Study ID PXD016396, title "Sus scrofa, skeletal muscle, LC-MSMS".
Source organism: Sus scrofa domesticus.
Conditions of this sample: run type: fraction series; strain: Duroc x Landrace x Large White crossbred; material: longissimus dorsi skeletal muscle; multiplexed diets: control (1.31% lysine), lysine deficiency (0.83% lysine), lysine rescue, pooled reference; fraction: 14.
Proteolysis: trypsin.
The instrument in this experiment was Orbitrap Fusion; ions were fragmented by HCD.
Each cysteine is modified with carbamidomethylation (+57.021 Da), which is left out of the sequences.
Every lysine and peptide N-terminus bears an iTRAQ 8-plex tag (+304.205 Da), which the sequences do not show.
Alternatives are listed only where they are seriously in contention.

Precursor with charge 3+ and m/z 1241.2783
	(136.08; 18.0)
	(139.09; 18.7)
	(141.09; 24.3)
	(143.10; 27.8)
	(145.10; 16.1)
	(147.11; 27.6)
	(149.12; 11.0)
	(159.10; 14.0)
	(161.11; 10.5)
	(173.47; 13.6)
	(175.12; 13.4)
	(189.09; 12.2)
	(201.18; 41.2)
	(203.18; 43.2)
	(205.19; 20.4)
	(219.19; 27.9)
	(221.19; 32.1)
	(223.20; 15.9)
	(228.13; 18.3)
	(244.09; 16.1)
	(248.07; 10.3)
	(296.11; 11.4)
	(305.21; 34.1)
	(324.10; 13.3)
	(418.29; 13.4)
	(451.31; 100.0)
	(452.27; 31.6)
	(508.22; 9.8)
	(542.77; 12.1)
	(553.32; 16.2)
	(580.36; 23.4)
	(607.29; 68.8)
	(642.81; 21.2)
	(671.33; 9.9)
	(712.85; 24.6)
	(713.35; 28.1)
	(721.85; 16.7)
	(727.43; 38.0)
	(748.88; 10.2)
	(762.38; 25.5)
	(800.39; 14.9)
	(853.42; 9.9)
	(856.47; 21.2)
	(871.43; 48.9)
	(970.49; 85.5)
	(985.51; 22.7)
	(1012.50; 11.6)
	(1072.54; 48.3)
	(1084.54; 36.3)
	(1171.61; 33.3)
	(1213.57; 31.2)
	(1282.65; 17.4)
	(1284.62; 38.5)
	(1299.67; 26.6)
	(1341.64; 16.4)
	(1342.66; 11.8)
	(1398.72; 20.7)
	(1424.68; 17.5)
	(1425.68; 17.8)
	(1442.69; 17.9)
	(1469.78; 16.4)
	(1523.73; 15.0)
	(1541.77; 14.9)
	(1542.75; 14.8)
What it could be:
1) FTCSAVNEAGTVSTSCYLAVQVSEEFEK 0.99
PTMs: only the fixed ones
Elemental formula: C147[13C]14H253N39[15N]2O55S2
Theoretical neutral mass: 3720.8113 Da
Error: +0.5 ppm
Share of listed intensity explained: 56%
Bond coverage: 21 of 27
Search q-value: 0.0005
Peak identities: 136.08 = imm Y, 228.13 = int VQ, 244.09 = int NE, 248.07 = int CS, 296.11 = int CY-CO, 324.10 = int CY, 451.31 = y1+, 553.32 = b2+, 580.36 = y2+, 713.35 = b3+, 727.43 = y3+, 800.39 = b4+, 853.42 = b5-H2O+, 856.47 = y4+, 871.43 = b5+, 970.49 = b6+, 985.51 = y5+, 1072.54 = y6+, 1084.54 = b7+, 1171.61 = y7+, 1213.57 = b8+, 1282.65 = y8-NH3+, 1284.62 = b9+, 1299.67 = y8+, 1341.64 = b10+, 1398.72 = y9+, 1424.68 = b11-H2O+, 1425.68 = b11-NH3+, 1442.69 = b11+, 1469.78 = y10+, 1523.73 = b12-H2O+, 1541.77 = b12+